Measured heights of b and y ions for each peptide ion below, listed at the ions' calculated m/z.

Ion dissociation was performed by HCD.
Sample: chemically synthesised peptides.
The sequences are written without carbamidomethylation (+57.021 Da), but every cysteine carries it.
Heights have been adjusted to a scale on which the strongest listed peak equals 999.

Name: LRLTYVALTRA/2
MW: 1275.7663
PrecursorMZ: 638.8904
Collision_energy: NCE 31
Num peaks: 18
246.156 53 y2
270.192 579 b2
324.197 105 b5^2
347.204 105 y3
383.277 53 b3
409.250 53 b7^2
531.325 315 y5
582.348 263 y10^2
594.367 631 b10^2
630.393 841 y6
647.388 158 b5
746.456 315 b6
793.457 421 y7
817.493 473 b7
894.504 421 y8
930.577 421 b8
1007.588 999 y9
1031.625 158 b9

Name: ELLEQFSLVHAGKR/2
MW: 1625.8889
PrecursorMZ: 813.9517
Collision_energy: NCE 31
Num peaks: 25
175.119 320 y1
243.134 999 b2
356.218 230 b3
360.235 270 y3
431.272 350 y4
485.261 160 b4
507.796 70 y9^2
568.331 849 y5
571.825 250 y10^2
613.319 90 b5
636.346 470 y11^2
667.400 490 y6
692.888 639 y12^2
749.430 110 y13^2
760.388 60 b6
780.484 330 y7
867.516 979 y8
1014.584 959 y9
1059.572 50 b9
1142.643 689 y10
1196.631 50 b10
1267.668 80 b11
1271.686 490 y11
1384.770 150 y12
1452.785 70 b13

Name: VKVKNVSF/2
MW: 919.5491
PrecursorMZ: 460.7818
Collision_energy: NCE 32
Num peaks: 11
166.086 999 y1
228.171 509 b2
253.118 739 y2
327.239 220 b3
411.248 480 y7^2
569.377 180 b5
594.325 360 y5
668.445 200 b6
693.393 869 y6
755.477 200 b7
821.488 230 y7

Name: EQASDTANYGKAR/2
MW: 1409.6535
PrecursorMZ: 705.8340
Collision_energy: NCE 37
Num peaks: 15
175.119 266 y1
246.156 177 y2
258.108 405 b2
329.146 126 b3
374.251 51 y3
431.272 316 y4
440.735 126 y8^2
541.765 51 y10^2
594.336 316 y5
708.379 557 y6
779.416 569 y7
880.464 898 y8
995.490 594 y9
1082.522 974 y10
1153.560 999 y11

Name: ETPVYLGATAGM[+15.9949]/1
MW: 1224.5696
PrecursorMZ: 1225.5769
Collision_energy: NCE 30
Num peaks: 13
166.053 330 y1
223.075 999 y2
294.112 519 y3
395.159 789 y4
427.219 320 b4
523.218 460 y6
590.282 639 b5
636.302 400 y7
703.366 519 b6
799.365 260 y8
831.425 440 b8
995.487 240 y10
1003.509 210 b10

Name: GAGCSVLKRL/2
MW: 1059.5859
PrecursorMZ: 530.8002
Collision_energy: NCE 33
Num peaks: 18
129.066 220 b2
132.102 70 y1
186.087 110 b3
288.203 200 y2
346.118 70 b4
358.245 80 y6^2
416.298 340 y3
433.150 20 b5
438.260 270 y7^2
465.253 90 b9^2
466.771 669 y8^2
502.289 240 y9^2
529.382 649 y4
532.218 30 b6
628.450 410 y5
715.482 999 y6
875.513 200 y7
932.535 490 y8

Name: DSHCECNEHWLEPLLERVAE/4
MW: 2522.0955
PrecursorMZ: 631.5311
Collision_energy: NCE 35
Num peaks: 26
148.060 200 y1
219.098 60 y2
318.166 10 y3
340.125 80 b3
358.701 80 y6^2
463.769 180 y8^2
474.267 130 y4
500.156 30 b4
533.198 10 b12^3
585.190 300 b9^2
603.310 639 y5
629.198 30 b5
678.230 380 b10^2
716.394 999 y6
734.772 350 b11^2
735.986 50 b17^3
769.009 30 b18^3
789.229 10 b6
792.688 30 b19^3
799.293 879 b12^2
829.478 100 y7
847.820 140 b13^2
904.362 40 b14^2
926.531 70 y8
1032.315 30 b8
1169.374 40 b9

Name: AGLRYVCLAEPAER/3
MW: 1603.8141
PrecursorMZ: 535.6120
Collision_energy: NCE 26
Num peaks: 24
175.119 50 y1
236.629 240 y4^2
304.162 20 y2
330.695 20 b6^2
375.199 70 y3
398.251 20 b4
410.710 260 b7^2
467.252 180 b8^2
472.251 999 y4
502.771 90 b9^2
561.314 30 b5
567.292 20 b10^2
601.294 440 y5
660.383 160 b6
672.331 480 y6
682.343 10 y11^2
738.885 20 y12^2
767.396 40 y13^2
785.415 130 y7
820.413 300 b7
933.497 190 b8
945.446 40 y8
1004.535 130 b9
1133.577 70 b10

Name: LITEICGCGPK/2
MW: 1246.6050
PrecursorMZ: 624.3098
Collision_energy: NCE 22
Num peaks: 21
147.113 10 y1
227.175 579 b2
244.166 20 y2
301.187 60 y3
328.223 140 b3
396.181 40 y7^2
457.266 180 b4
460.702 10 y8^2
461.218 20 y4
511.226 679 y9^2
518.239 150 y5
567.768 80 y10^2
570.350 90 b5
678.270 440 y6
730.380 40 b6
787.402 20 b7
791.354 300 y7
920.396 190 y8
947.432 20 b8
1021.444 999 y9
1134.528 30 y10

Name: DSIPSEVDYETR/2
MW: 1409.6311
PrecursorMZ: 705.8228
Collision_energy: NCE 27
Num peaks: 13
203.066 40 b2
276.167 50 y2
316.150 20 b3
405.209 20 y3
413.203 30 b4
548.251 999 y9^2
568.273 80 y4
604.793 50 y10^2
683.299 100 y5
782.368 100 y6
911.411 100 y7
998.443 170 y8
1095.495 789 y9

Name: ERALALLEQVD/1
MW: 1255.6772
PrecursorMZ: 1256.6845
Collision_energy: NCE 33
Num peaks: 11
286.151 280 b2
357.188 170 b3
361.172 110 y3
470.272 160 b4
541.309 230 b5
654.393 300 b6
767.477 270 b7
896.520 999 b8
1024.579 589 b9
1123.647 839 b10
1127.642 939 y10